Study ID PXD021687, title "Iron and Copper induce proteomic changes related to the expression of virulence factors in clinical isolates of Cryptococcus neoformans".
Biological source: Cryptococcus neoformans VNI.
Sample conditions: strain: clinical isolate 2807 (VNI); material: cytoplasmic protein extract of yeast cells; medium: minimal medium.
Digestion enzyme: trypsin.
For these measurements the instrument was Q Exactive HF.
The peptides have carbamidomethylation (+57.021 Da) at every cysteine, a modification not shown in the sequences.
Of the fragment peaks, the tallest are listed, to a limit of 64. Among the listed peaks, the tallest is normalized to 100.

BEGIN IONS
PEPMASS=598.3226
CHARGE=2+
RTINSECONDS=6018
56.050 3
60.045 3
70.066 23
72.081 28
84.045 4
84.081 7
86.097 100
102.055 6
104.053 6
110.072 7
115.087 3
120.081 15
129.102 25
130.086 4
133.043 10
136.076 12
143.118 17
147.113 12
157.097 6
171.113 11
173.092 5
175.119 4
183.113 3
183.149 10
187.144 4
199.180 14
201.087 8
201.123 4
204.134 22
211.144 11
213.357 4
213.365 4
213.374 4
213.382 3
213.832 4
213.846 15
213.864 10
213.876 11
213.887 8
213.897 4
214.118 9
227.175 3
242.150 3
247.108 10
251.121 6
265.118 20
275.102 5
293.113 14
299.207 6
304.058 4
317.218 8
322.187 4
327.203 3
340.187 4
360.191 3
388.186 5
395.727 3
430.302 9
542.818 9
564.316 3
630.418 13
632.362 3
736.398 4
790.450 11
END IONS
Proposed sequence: EYLCSLLLGK
Estimated probability: 0.99
Chemical formula: C54H90N12O16S; Monoisotopic mass: 1194.6318 Da; Explained intensity: 49%; From protein: Staphylococcal nuclease domain-containing protein 1 (CNAG_03742, J9VFU9); Location: 61-70; Species: Cryptococcus neoformans; Observed mass: 1194.631 Da; Residues whose order the peaks leave open: E1-Y2, S5-L6
Annotation: y1 147.113 | y2 204.134 | y3 317.218 | y4 430.302 | y6 630.418 | y7 790.450 | y7²⁺ 395.727 | b2 293.113 | y1-H2O 129.102 | y1-NH3 130.086 | y3-H2O 299.207 | b2-H2O 275.102 | b3-H2O 388.186 | a1 102.055 | a2 265.118 | immonium S 60.045 | immonium E-H2O 84.045 | immonium K-NH3 84.081 | immonium L/I 86.097 | immonium C(cam) 133.043 | immonium Y 136.076